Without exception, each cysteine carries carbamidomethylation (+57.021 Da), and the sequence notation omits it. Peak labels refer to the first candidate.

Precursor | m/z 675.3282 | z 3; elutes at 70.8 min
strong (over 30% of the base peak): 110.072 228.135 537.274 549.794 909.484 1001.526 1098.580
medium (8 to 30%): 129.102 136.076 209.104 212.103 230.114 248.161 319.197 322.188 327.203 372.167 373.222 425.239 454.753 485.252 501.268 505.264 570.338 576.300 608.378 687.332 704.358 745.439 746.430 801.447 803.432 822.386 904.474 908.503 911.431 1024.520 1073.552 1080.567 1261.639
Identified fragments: {"y5": 570.34, "y10": 1073.55, "y10 2+": 537.27, "Imm-H": 110.07}
Potential peptides:
1) DGNEFM[Oxidation]LKPPHGDGLPQR: 60%
Neutral mass: 2022.963 Da

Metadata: The proteins had been digested by trypsin. Fragmentation: HCD.